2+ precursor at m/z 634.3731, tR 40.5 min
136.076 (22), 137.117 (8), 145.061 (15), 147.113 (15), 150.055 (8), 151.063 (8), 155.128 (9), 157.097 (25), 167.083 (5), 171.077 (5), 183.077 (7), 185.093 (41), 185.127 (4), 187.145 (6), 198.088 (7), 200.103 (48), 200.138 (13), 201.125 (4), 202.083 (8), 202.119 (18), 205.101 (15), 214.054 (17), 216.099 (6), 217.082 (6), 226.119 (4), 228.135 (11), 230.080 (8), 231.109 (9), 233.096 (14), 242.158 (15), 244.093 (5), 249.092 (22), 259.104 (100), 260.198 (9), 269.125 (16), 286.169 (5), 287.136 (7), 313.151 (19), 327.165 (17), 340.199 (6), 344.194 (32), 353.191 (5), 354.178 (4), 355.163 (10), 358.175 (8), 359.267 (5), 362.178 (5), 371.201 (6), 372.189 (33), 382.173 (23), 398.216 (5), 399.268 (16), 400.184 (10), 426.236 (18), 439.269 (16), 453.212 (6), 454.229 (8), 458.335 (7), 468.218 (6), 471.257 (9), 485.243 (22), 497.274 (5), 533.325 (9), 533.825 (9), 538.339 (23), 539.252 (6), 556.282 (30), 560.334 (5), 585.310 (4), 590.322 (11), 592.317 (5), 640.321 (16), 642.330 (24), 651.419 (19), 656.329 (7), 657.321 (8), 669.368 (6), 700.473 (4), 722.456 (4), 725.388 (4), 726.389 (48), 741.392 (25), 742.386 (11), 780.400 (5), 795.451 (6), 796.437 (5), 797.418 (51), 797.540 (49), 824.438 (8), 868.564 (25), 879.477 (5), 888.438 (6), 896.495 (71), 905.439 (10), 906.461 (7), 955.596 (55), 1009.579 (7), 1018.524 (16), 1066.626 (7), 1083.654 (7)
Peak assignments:
147.11 → y1
157.10 → a2
167.08 → b2-H2O
185.09 → b2
260.20 → y2
269.13 → int(AQS-H2O)
287.14 → int(AQS)
313.15 → b3
358.18 → int(AQSA)
359.27 → y3
372.19 → a4
382.17 → b4-H2O
399.27 → y6(2+)
400.18 → b4
439.27 → int(PK(gg)V)
453.21 → b5-H2O
458.34 → y4
533.33 → y9-H2O(2+)
533.83 → y9-H2O(2+) 13C
538.34 → int(PK(gg)VV)
651.42 → int(PK(gg)VVL)
700.47 → y5
868.56 → y7
955.60 → y8
1066.63 → y9-NH3
1083.65 → y9
Candidates:
* (ac)-AAQSAPK(gg)VVLK (secure)
Calculated mass: 1266.7296 Da | Share of listed intensity explained: 29% | Cleavages seen: 9 of 10 | Source protein: Chromatin target of PRMT1 protein (CHTOP, Q9Y3Y2) | Position in protein: 2-12 | Protein's organism: Homo sapiens | Order taken from the database: A1-A2

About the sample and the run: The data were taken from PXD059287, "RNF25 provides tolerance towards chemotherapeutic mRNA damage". Taxonomy: Homo sapiens. enzyme=trypsin. Instrument: Q Exactive Plus; fragmentation: HCD.